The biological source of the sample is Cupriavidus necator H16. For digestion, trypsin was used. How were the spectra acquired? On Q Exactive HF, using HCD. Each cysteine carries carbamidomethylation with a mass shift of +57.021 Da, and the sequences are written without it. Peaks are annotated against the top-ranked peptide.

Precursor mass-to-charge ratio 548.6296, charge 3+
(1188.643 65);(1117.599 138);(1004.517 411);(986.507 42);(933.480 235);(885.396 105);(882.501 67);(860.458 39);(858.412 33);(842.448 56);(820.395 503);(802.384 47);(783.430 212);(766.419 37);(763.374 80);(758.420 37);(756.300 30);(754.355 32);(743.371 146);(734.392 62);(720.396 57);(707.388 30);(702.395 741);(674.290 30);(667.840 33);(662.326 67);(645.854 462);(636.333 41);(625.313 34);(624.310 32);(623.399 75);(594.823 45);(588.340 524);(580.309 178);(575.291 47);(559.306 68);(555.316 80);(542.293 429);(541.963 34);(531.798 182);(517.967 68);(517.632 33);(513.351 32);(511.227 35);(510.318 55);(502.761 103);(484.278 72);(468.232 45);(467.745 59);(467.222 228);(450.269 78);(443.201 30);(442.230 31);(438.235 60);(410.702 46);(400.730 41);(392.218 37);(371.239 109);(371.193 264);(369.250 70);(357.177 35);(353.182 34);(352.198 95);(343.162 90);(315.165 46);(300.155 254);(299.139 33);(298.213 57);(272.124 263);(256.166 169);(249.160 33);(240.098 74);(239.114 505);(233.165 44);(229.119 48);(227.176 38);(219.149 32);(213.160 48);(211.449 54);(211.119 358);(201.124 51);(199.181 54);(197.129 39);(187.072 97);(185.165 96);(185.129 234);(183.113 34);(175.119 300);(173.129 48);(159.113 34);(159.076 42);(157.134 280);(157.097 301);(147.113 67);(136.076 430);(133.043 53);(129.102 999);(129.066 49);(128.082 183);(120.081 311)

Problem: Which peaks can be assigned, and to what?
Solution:
* 147.113 = y(1) +K
* 438.235 = y(4) +GAY
* 575.291 = y(5) +H
* 662.326 = y(6) +S
* 763.374 = y(7) +T
* 820.395 = y(8) +G
* 410.702 = y(8)^2+
* 933.480 = y(9) +I
* 1004.517 = y(10) +A
* 502.761 = y(10)^2+
* 1117.599 = y(11) +I
* 559.306 = y(11)^2+
* 1188.643 = y(12) +A
* 594.823 = y(12)^2+
* 157.097 = b(2) +GV
* 272.124 = b(3) +D
* 343.162 = b(4) +A
* 802.384 = y(8)-H2O
* 986.507 = y(10)-H2O
* 129.102 = a(2)
* 315.165 = a(4)
* 256.166 = int ALA
* 298.213 = int LAI
* 300.155 = int DAL
* 369.250 = int ALAI
* 371.193 = int DALA
* 136.076 = imm. Y

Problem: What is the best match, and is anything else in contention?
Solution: GVDALAIAIGTSHGAYK [99%]

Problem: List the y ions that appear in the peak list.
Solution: y1, y4, y5, y6, y7, y8, y9, y10, y11 and y12.

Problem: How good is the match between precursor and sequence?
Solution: A theoretical m/z of 548.6299 puts the error at -0.5 ppm.